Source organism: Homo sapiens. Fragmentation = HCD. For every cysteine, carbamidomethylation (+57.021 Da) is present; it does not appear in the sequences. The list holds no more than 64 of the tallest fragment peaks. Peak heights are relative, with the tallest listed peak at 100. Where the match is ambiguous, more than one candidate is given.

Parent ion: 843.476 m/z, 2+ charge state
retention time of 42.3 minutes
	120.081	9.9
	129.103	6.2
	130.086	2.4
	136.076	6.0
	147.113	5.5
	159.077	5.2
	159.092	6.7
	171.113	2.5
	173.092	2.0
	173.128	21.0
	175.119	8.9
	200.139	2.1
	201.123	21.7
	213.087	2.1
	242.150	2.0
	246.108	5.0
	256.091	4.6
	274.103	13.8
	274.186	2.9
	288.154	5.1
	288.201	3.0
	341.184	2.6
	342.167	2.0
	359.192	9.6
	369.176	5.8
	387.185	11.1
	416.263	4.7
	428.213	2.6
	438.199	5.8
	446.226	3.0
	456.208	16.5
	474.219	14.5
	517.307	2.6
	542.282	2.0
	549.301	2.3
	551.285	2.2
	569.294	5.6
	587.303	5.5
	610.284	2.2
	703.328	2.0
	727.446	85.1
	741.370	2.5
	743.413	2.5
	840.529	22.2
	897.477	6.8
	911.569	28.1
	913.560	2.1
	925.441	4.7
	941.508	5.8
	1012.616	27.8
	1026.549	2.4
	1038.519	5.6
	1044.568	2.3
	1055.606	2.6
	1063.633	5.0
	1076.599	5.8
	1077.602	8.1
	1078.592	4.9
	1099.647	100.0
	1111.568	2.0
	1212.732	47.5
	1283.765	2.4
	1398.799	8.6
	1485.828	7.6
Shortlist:
* SLSN[Deamidated]AISTALPLTQLR [0.99]
Mods: deamidation on N4 | Chemical formula: C73H128N20O25 | Calculated mass: 1684.9360 Da | Explained intensity: 75% | Protein's organism: Homo sapiens
Fragment matches:
	120.081	9.9 unassigned
	129.103	6.2 unassigned
	130.086	2.4 unassigned
	136.076	6.0 unassigned
	147.113	5.5 unassigned
	159.077	5.2 unassigned
	159.092	6.7 unassigned
	171.113	2.5 unassigned
	173.092	2.0 int TA
	173.128	21.0 a2
	175.119	8.9 y1
	200.139	2.1 unassigned
	201.123	21.7 b2
	213.087	2.1 unassigned
	242.150	2.0 int QL
	246.108	5.0 unassigned
	256.091	4.6 int SN[Deamidated]A-18
	274.103	13.8 int SN[Deamidated]A
	274.186	2.9 unassigned
	288.154	5.1 b3
	288.201	3.0 y2
	341.184	2.6 unassigned
	342.167	2.0 unassigned
	359.192	9.6 unassigned
	369.176	5.8 unassigned
	387.185	11.1 int LSN[Deamidated]A
	416.263	4.7 y3
	428.213	2.6 unassigned
	438.199	5.8 unassigned
	446.226	3.0 a5
	456.208	16.5 b5-18
	474.219	14.5 b5
	517.307	2.6 y4
	542.282	2.0 unassigned
	549.301	2.3 unassigned
	551.285	2.2 unassigned
	569.294	5.6 b6-18
	587.303	5.5 b6
	610.284	2.2 unassigned
	703.328	2.0 unassigned
	727.446	85.1 y6
	741.370	2.5 unassigned
	743.413	2.5 y14^2
	840.529	22.2 y7
	897.477	6.8 unassigned
	911.569	28.1 y8
	913.560	2.1 unassigned
	925.441	4.7 unassigned
	941.508	5.8 unassigned
	1012.616	27.8 y9
	1026.549	2.4 unassigned
	1038.519	5.6 unassigned
	1044.568	2.3 unassigned
	1055.606	2.6 unassigned
	1063.633	5.0 unassigned
	1076.599	5.8 unassigned
	1077.602	8.1 unassigned
	1078.592	4.9 unassigned
	1099.647	100.0 y10
	1111.568	2.0 unassigned
	1212.732	47.5 y11
	1283.765	2.4 y12
	1398.799	8.6 y13
	1485.828	7.6 y14